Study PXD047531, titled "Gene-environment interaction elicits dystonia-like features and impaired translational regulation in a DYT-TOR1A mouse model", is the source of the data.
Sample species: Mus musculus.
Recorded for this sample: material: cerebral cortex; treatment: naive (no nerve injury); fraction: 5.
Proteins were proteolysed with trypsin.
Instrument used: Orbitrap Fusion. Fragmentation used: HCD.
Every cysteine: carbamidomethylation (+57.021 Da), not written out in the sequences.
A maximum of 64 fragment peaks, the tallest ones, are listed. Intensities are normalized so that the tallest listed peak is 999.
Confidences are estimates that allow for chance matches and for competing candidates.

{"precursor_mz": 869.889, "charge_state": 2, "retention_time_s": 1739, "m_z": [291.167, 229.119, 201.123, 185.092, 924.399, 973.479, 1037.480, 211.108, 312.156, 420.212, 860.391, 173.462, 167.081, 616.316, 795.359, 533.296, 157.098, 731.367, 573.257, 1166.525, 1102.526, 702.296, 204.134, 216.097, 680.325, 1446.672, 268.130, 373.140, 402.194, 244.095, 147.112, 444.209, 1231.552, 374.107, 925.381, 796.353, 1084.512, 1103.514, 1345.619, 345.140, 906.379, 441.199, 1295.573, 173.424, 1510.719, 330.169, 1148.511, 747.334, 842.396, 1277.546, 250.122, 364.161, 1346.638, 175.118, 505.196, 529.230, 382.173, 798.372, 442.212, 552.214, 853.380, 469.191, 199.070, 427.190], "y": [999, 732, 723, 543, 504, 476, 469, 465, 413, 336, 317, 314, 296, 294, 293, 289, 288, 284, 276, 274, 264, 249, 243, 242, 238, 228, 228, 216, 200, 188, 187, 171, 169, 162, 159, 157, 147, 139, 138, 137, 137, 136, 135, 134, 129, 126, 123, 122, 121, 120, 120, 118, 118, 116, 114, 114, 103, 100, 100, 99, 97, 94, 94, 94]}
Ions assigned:
  291.167 y3
  229.119 b2
  201.123 a2
  924.399 y8
  973.479 y9-CH4SO
  1037.480 y9
  211.108 b2-H2O
  312.156 b3-H2O
  420.212 y4
  795.359 y7
  533.296 y5
  573.257 b5
  1166.525 y10
  1102.526 y10-CH4SO
  702.296 b6
  204.134 y2
  216.097 int. TN
  680.325 y6
  402.194 y4-H2O
  244.095 int. NE
  147.112 y1
  444.209 b4
  1345.619 y12-CH4SO
  345.140 int. TNE
  906.379 y8-H2O
  1295.573 y11
  330.169 b3
  1148.511 y10-H2O
  747.334 y13-NH3(2+)
  1277.546 y11-H2O
  505.196 int. LEDM[Oxidation]
  427.190 b4-NH3
Candidates: {"[Delta:H(2)C(2)]-TTTNEELEDM[Oxidation]LESGK": 0.90}
Modified residues: an acetaldehyde adduct on the N-terminus and oxidation on M10
Theoretical neutral mass: 1737.7615 Da
Cleavages seen: 13 of 14
Source protein: Syntaxin-1B (Stx1b, P61264)
Protein positions: 158-172
Precursor neutral mass: 1737.763 Da